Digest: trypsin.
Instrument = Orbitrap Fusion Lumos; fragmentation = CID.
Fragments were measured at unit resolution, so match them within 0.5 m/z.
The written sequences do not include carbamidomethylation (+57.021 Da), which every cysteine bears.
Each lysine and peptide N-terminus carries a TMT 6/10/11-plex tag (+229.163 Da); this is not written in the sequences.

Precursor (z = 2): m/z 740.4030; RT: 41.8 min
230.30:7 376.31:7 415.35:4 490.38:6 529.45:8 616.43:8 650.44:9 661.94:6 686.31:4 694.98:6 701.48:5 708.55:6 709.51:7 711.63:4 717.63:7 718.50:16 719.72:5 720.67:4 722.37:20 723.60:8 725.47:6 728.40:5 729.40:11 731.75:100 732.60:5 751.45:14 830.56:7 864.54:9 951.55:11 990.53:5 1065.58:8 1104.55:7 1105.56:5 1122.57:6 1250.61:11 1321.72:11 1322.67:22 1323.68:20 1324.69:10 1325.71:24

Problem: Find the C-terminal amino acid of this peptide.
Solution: Lysine, K.

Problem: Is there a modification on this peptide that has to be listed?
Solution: No modification to report.

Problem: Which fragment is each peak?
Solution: 376.31: y1, 490.38: y2, 650.44: y3, 751.45: y4, 864.54: y5, 951.55: y6, 1065.58: y7, 415.35: b2, 529.45: b3, 616.43: b4, 729.40: b5, 830.56: b6, 990.53: b7, 1104.55: b8, 701.48: a5, 731.75: precursor-H2O²⁺, 1105.56: b8 iso1

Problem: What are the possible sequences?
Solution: GQNSLTCNK
Reliability: high

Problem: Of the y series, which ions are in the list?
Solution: y1, y2, y3, y4, y5, y6 and y7.

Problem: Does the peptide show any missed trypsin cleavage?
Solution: Missed cleavages: none.